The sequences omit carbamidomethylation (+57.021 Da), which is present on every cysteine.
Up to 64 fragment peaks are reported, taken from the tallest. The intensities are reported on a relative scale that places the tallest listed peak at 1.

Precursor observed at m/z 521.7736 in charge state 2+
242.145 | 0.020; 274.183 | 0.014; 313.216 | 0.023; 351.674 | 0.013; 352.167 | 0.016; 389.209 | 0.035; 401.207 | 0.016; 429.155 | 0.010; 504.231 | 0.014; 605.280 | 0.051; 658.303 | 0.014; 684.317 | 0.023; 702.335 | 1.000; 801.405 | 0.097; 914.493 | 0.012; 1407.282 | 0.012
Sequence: AGLVPTDDVR
ID confidence: 0.99
PTMs: none
Elemental formula: C44H75N13O16
Precursor mass error: -12.3 ppm
Matched intensity: 95%
Backbone bonds with an ion: 7 of 9
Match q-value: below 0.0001
From protein: Isoleucine--tRNA ligase, cytoplasmic (PDIGIT_LOCUS6069, A0A9W4XLL6)
Precursor neutral mass: 1041.533 Da
Assigned peaks:
| m/z | ion |
|---|---|
| 702.34 | y6 |
| 801.41 | y7 |
| 605.28 | y5 |
| 389.21 | y3 |
| 684.32 | y6-18 |
| 242.15 | b3 |
| 401.21 | y7^2 |
| 274.18 | y2 |
| 504.23 | y4 |
| 351.67 | y6^2 |
| 914.49 | y8 |
| 429.16 | internal-PTDD |

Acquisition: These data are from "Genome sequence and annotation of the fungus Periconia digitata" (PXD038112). The analysed material came from Periconia digitata. Experimental condition: strain: Y3 (CNCM I-4278); material: mycelium. The proteins were cleaved with trypsin. The instrument in this experiment was timsTOF Pro.